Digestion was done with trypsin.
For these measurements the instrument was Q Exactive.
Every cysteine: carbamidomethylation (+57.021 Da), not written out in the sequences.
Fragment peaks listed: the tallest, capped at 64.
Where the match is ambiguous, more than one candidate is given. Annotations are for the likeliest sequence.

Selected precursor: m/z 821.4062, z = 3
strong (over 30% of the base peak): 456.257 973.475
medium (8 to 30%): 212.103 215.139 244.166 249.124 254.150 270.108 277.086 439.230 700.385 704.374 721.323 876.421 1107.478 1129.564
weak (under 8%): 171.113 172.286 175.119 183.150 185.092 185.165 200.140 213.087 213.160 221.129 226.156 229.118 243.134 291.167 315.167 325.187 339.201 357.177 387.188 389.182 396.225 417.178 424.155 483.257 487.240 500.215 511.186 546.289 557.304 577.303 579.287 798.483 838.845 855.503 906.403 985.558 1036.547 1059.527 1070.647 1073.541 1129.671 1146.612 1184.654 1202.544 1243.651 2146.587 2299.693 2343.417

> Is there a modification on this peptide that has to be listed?
Yes, it carries oxidation on M1.

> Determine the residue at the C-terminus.
Arginine (R).

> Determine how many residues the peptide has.
24 residues in total.

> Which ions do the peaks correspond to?
175.12 -> y1, 456.26 -> y4, 557.30 -> y5, 704.37 -> y6, 876.42 -> y8, 973.48 -> y9, 487.24 -> y9²⁺, 1129.56 -> y11, 277.09 -> b2, 424.16 -> b3, 511.19 -> b4, 721.32 -> b6, 906.40 -> b8, 1107.48 -> b11, 439.23 -> y4-NH3, 213.09 -> b2-CH4SO, 1202.54 -> b12-H2O, 171.11 -> int. IG, 185.09 -> int. SP, 221.13 -> int. FT-CO, 249.12 -> int. FT, 254.15 -> int. GVP, 270.11 -> int. PGD, 315.17 -> int. GSGL, 396.23 -> int. PIGQ, 417.18 -> int. PGDF

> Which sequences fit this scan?
M[+15.9949]EFSPIGQGSGLLGVPGDFTPPSR (very high)

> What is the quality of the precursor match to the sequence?
The calculated value is m/z 821.4055, and the resulting error is +0.8 ppm.